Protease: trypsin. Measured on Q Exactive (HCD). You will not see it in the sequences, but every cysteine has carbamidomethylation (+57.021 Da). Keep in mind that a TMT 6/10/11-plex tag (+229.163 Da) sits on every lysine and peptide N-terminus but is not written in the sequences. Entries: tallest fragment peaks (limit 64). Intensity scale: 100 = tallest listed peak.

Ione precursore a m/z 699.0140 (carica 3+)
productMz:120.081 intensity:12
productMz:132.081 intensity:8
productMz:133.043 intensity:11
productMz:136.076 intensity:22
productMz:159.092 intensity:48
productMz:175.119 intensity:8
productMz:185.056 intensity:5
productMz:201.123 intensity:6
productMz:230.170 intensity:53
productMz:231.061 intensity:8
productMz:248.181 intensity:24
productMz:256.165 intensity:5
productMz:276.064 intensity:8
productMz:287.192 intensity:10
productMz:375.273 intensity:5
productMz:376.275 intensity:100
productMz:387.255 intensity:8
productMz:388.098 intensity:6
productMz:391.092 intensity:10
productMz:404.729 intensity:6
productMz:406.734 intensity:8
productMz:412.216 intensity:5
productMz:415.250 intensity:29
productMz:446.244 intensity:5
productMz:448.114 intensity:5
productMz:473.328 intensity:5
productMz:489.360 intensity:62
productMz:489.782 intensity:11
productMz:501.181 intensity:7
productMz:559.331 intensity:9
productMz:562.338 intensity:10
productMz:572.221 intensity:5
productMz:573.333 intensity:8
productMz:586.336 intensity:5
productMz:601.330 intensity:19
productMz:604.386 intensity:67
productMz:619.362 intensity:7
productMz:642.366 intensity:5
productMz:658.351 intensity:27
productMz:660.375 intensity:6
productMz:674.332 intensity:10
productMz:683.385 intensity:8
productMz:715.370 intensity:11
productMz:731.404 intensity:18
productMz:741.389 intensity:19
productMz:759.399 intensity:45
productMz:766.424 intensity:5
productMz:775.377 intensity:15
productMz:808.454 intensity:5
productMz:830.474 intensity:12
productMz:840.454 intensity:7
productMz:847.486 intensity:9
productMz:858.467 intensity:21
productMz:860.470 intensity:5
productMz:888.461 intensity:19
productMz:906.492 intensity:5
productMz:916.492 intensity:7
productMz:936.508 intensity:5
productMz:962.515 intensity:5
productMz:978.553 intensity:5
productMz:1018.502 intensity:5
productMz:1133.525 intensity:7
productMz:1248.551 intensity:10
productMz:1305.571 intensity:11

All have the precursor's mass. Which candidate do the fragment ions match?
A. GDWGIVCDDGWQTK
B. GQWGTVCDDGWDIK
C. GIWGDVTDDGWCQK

B - GQWGTVCDDGWDIK. b and y ions matched: 2 for A, 15 for B and 2 for C.

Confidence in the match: 0.99
Interpreted peaks:
- 376.275: y1
- 604.386: y3
- 489.360: y2
- 230.170: intact tag
- 159.092: imm(W)
- 759.399: b5
- 415.250: b2
- 658.351: b4
- 858.467: b6
- 741.389: b5-H2O
- 601.330: b3
- 731.404: a5
- 830.474: a6
- 133.043: imm(C(cam))
- 1305.571: b10
- 287.192: b1
- 391.092: internal CDD
- 1248.551: b9
- 847.486: y5
- 573.333: a3
- 387.255: a2
- 231.061: internal DD
- 276.064: internal CD
- 840.454: b6-H2O
- 1133.525: b8
- 201.123: internal TV
- 962.515: y6
- 448.114: internal CDDG
- 1018.502: b7